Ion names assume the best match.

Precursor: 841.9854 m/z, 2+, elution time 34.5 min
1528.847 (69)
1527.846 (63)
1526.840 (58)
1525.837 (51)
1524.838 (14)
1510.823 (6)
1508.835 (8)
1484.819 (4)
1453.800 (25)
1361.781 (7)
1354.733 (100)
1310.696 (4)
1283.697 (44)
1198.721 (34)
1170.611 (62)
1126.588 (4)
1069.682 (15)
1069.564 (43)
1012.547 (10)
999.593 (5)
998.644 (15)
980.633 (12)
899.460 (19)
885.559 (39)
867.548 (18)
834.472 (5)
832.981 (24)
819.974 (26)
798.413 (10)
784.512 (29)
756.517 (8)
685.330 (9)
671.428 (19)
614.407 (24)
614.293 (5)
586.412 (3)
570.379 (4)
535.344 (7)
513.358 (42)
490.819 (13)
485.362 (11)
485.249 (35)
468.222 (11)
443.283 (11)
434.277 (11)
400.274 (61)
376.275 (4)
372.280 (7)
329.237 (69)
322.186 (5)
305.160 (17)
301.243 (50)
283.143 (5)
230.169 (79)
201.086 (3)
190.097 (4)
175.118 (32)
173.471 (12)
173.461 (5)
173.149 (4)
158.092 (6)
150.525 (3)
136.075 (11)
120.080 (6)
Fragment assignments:
  175.118 y1 +R
  322.186 y2 +F
  485.249 y3 +Y
  614.293 y4 +E
  685.330 y5 +A
  798.413 y6 +I
  899.460 y7 +T
  1012.547 y8 +L
  1069.564 y9 +G
  1170.611 y10 +T
  1283.697 y11 +L
  1354.733 y12 +A
  329.237 b1 +(+229.16)-V
  400.274 b2 +A
  513.358 b3 +L
  614.407 b4 +T
  671.428 b5 +G
  784.512 b6 +L
  885.559 b7 +T
  998.644 b8 +I
  1069.682 b9 +A
  1198.721 b10 +E
  1361.781 b11 +Y
  158.092 y1-NH3
  305.160 y2-NH3
  468.222 y3-NH3
  867.548 b7-H2O
  980.633 b8-H2O
  301.243 a1
  372.280 a2
  485.362 a3
  586.412 a4
  756.517 a6
  832.981 precursor-H2O(2+)
  201.086 int. AE
  120.080 immonium F
  136.075 immonium Y
  230.169 whole tag
Hits: {"(+229.16)-VALTGLTIAEYFR": "99%"}
Mods: a TMT 6/10/11-plex tag on the N-terminus; Theoretical neutral mass: 1681.9606 Da; Error: -2.6 ppm; Matched intensity: 70%; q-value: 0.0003; Measured neutral mass: 1681.956 Da; Residues whose order the peaks leave open: none

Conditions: The origin of the sample is Thermochaetoides thermophila. Experimental condition: strain: CGMCC 3.17990; material: mycelium; medium: CCM medium; time: 3 days growth; temperature: 30, 50 and 55 °C mixed in one TMT set; fraction: 12. Proteins were cut into peptides with trypsin. The mass spectrometer used was Q Exactive Plus, with HCD as the fragmentation method.